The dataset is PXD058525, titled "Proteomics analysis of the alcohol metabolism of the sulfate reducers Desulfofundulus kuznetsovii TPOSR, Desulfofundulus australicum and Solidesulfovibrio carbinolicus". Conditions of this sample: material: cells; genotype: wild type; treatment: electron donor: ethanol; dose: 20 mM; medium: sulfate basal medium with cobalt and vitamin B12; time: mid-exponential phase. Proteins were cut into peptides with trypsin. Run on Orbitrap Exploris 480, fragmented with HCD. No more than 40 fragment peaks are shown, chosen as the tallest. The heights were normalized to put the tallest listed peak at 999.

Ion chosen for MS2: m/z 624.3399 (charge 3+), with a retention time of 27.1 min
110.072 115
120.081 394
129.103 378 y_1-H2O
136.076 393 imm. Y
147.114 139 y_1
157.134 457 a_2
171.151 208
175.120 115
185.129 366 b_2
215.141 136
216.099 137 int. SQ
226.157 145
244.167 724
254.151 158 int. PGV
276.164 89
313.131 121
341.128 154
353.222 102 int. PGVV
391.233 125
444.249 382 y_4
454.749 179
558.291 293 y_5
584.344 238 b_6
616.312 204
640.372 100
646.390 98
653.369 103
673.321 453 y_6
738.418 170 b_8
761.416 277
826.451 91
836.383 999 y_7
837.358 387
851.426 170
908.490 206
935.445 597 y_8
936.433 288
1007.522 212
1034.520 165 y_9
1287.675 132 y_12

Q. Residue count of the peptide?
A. It contains 18 residues.

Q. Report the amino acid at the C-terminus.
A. The residue is lysine (K).

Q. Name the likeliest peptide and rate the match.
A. {"AILSQAPGVVVYDNPAEK": 0.99}

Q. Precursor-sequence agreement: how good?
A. The theoretical m/z is 624.3352, which gives an error of +7.6 ppm.

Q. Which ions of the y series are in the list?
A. y1, y4, y5, y6, y7, y8, y9 and y12.

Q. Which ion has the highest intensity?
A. m/z: 836.383 | Ion: y_7 | Description: the last 7 residues (YDNPAEK), charge 1+